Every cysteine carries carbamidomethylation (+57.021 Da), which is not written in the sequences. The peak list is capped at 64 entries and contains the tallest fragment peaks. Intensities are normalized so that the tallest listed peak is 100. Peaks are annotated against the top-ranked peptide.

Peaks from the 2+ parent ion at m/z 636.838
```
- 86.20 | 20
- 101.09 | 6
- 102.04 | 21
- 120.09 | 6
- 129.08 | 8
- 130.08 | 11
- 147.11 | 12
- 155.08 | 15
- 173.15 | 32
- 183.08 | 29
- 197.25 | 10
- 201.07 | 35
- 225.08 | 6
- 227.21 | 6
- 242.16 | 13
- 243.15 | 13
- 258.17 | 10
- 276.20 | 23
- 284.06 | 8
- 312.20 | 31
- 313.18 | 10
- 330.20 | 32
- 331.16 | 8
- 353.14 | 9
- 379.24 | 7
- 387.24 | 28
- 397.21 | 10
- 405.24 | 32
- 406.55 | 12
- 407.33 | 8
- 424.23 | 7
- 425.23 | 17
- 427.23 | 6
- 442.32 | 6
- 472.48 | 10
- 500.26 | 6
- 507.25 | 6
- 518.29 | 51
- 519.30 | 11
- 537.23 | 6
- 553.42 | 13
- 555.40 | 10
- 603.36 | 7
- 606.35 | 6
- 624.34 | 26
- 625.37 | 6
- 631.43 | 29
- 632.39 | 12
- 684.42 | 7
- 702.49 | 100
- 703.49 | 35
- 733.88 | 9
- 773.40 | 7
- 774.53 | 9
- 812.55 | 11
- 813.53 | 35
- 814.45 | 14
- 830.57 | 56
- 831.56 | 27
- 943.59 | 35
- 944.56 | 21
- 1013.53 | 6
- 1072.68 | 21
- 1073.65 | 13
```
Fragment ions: 147.11 y1, 276.20 y2, 405.24 y3, 518.29 y4, 631.43 y5, 702.49 y6, 830.57 y7, 943.59 y8, 472.48 y8^2, 1072.68 y9, 201.07 b2, 330.20 b3, 129.08 y1-H2O, 258.17 y2-H2O, 387.24 y3-H2O, 500.26 y4-H2O, 684.42 y6-H2O, 812.55 y7-H2O, 813.53 y7-NH3, 183.08 b2-H2O, 312.20 b3-H2O, 425.23 b4-H2O, 624.34 b6-H2O, 102.04 a1, 173.15 a2, 86.20 immonium L/I, 519.30 y4 iso1, 632.39 y5 iso1, 703.49 y6 iso1, 814.45 y7-NH3 iso1, 831.56 y7 iso1, 944.56 y8 iso1, 1073.65 y9 iso1
What it could be:
* EAELQALIEEK (0.99)
Modifications: none; Calculated monoisotopic mass: 1271.6609 Da; Intensity explained: 76%; Bond coverage: 9 of 10; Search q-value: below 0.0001; Residues whose order the peaks leave open: E1-A2

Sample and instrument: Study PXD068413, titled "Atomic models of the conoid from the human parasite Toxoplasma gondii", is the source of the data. Origin (species): Toxoplasma gondii. The sample was digested using trypsin. Instrument: Orbitrap Eclipse. Fragments were measured at unit resolution, so match them within 0.5 m/z.